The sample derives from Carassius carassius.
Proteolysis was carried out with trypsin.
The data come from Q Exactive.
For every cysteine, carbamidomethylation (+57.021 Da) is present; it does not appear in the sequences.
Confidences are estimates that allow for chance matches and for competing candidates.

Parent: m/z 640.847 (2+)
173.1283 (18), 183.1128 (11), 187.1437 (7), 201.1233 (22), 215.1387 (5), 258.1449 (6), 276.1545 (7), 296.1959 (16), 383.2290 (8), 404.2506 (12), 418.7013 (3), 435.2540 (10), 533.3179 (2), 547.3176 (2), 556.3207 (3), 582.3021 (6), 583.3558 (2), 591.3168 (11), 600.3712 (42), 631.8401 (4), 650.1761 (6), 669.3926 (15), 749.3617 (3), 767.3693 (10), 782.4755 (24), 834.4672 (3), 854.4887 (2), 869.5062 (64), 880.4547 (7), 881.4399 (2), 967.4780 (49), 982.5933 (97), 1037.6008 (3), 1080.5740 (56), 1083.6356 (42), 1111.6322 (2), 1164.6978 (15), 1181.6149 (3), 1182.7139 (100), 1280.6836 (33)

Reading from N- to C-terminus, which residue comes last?
Lysine, i.e. K.

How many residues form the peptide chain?
The peptide has 11 residues.

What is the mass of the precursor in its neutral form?
1279.679 Da, found by subtracting 1.00728 from the m/z and multiplying the difference by 2.

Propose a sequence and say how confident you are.
VTLSLS[Phospho]PVKEK
Certainty: 99%
Also possible: none

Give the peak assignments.
173.1283 -> a2, 183.1128 -> b2-H2O, 187.1437 -> internal TL-CO, 201.1233 -> b2, 215.1387 -> internal TL, 258.1449 -> y2-H2O, 276.1545 -> y2, 296.1959 -> b3-H2O, 383.2290 -> b4-H2O, 404.2506 -> y3, 435.2540 -> y8-H3PO4++, 582.3021 -> y10-H2O++, 591.3168 -> y10++, 600.3712 -> y5, 631.8401 -> precursor-H2O++, 669.3926 -> y6-H3PO4, 749.3617 -> y6-H2O, 767.3693 -> y6, 782.4755 -> y7-H3PO4, 869.5062 -> y8-H3PO4, 880.4547 -> y7, 967.4780 -> y8, 982.5933 -> y9-H3PO4, 1080.5740 -> y9, 1083.6356 -> y10-H3PO4, 1181.6149 -> y10, 1280.6836 -> precursor

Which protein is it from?
Solute carrier family 2, facilitated glucose transporter member 3-like (LOC113073642, A0A6P6N136, Carassius auratus), residues 483 to 493 (other genes whose proteins hold it: 1).

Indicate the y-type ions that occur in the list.
y2, y3, y5, y6, y7, y8, y9 and y10.

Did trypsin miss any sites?
Missed cleavages: 1; C-terminal to K9.